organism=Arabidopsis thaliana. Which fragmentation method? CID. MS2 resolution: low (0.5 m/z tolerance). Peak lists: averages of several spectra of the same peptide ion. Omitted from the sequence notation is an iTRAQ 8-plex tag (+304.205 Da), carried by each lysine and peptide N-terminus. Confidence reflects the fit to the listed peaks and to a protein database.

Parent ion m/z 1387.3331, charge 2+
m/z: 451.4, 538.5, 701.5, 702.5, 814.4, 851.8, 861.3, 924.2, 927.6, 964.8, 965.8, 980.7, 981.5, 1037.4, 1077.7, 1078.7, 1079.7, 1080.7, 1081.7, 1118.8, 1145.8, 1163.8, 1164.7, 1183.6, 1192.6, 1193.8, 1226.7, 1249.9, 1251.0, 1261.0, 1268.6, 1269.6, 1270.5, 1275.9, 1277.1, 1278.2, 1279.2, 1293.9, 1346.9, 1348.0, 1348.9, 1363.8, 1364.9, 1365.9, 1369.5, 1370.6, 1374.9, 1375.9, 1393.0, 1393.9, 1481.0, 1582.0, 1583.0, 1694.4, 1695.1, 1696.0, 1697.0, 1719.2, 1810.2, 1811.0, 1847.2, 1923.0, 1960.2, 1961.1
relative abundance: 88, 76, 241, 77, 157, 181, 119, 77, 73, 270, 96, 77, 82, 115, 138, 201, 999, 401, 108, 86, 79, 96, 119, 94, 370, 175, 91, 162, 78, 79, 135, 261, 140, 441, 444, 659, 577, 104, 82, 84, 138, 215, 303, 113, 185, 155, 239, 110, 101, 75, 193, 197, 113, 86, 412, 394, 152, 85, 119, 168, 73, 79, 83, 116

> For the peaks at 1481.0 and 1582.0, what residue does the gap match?
gap=101.0; residue=threonine (T); residue mass=101.0

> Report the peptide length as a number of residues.
It contains 17 residues.

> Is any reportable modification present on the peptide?
Nope.

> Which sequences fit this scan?
NKIDITVPTGAQIIYSK, 99%

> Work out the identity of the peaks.
1079.7 b4 | 1277.1 b6-NH3 | 1275.9 b6-H2O | 1695.1 y13 | 1080.7 b4 isotope | 1696.0 y13 isotope | 1192.6 b5 | 1364.9 a7 or y10-NH3 | 964.8 b3 | 701.5 y3 | 1374.9 b7-H2O | 1582.0 y12 | 1481.0 y11 | 851.8 b2 | 814.4 y4 | 1810.2 y14 | 1961.1 b13 isotope | 1037.4 b14 2+ | 1583.0 y12 isotope | 1293.9 b6 | 1393.0 b7 | 965.8 b3 isotope | 1183.6 y8 | 451.4 y1 | 1118.8 b15 2+ | 1719.2 b11 | 1960.2 b13 | 1923.0 y15 | 702.5 y3 isotope | 924.2 b12 2+ | 980.7 b13 2+ | 538.5 y2 | 1393.9 b7 isotope | 927.6 y5 | 1847.2 b12

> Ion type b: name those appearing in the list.
b2, b3, b4, b5, b6, b7, b11, b12, b13, b14 and b15.